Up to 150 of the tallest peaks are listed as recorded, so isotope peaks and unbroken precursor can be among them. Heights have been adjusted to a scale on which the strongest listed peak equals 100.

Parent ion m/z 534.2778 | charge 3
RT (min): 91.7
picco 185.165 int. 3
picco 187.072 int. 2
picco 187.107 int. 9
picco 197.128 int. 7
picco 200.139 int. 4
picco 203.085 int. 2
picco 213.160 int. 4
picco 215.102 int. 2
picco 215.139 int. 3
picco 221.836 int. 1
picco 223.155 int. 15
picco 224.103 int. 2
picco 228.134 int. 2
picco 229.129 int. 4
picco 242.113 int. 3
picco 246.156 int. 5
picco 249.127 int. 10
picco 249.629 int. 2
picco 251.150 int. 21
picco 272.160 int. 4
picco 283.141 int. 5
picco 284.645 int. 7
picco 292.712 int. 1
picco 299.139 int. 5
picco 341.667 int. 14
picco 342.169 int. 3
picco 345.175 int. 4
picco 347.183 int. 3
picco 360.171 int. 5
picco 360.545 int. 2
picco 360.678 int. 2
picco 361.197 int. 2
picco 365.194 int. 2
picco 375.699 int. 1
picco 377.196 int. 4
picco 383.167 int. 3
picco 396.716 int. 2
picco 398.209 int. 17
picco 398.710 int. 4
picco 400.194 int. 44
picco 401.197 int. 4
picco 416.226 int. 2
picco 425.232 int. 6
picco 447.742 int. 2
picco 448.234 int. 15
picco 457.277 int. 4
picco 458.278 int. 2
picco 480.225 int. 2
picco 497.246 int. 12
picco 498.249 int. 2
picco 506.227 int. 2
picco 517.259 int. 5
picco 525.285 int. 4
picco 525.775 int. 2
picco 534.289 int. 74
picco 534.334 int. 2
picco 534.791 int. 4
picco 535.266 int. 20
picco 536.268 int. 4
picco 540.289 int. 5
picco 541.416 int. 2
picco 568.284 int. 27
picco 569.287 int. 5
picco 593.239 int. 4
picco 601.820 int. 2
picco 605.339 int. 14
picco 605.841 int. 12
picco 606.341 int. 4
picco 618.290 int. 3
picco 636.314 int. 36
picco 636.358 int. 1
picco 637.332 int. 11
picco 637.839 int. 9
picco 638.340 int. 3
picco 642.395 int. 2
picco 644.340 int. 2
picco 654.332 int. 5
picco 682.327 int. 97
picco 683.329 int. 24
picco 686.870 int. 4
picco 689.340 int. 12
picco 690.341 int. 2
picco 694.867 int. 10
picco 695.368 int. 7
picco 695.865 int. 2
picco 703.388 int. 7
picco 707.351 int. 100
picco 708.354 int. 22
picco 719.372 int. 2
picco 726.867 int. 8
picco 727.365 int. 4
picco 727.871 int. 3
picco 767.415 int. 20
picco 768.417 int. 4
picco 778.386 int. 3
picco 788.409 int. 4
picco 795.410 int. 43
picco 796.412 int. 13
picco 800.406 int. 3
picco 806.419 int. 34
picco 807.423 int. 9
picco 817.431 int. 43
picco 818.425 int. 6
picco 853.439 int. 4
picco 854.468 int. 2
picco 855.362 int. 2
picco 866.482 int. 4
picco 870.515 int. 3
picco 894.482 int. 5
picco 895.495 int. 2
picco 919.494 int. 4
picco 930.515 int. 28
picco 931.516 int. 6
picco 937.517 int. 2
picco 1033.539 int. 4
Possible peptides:
* RAGDPANLVATSAMAR [0.99]
Mods: none
Formula: C65H113N23O22S
Monoisotopic mass: 1599.8151 Da
Mass error: -2.2 ppm
Share of listed intensity explained: 61%
Backbone bonds with an ion: 10 of 15
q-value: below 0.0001
Neutral mass: 1599.812 Da
Residues the ladder does not order: R1-D4, T11-S12, A15-R16
Assigned peaks: y(2) (246.156) | y(3) (377.196) | y(4) (448.234) | y(6) (636.314) | y(7) (707.351) | y(8) (806.419) | y(10) (1033.539) | b(4) (400.194) | b(5) (497.246) | b(5)++ (249.127) | b(6) (568.284) | b(6)++ (284.645) | b(7) (682.327) | b(7)++ (341.667) | b(8) (795.410) | b(8)++ (398.209) | b(9) (894.482) | b(9)++ (447.742) | y(2)-NH3 (229.129) | y(3)-NH3 (360.171) | y(5)-H2O (517.259) | y(7)-H2O (689.340) | y(7)-H2O++ (345.175) | y(8)-H2O (788.409) | b(4)-NH3 (383.167) | b(5)-NH3 (480.225) | b(8)-NH3 (778.386) | a(6) (540.289) | a(7) (654.332) | a(8) (767.415) | a(9) (866.482) | internal-LV-CO (185.165) | internal-NL-CO (200.139) | internal-AM (203.085) | internal-LV (213.160) | internal-NL (228.134) | internal-VAT (272.160) | internal-PAN (283.141) | b(5)++ iso1 (249.629) | b(7)++ iso1 (342.169) | b(8)++ iso1 (398.710) | b(4) iso1 (401.197) | b(5) iso1 (498.249) | b(6) iso1 (569.287) | b(7) iso1 (683.329) | y(7)-H2O iso1 (690.341) | y(7) iso1 (708.354) | a(8) iso1 (768.417) | b(8) iso1 (796.412) | y(8) iso1 (807.423)
Looks chimeric with: HLNTQLWR (2+), giving b(2) (251.150) | y(2) (361.197) | b(3) (365.194) | y(5) (703.388) | y(6) (817.431) | y(7) (930.515)

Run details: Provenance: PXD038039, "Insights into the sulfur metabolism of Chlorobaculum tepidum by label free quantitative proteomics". Derived from Chlorobaculum tepidum TLS. Recorded for this sample: material: whole cell lysate; time: 40 hours post incubation. The peptides result from digestion with trypsin. Fragmentation mode: HCD.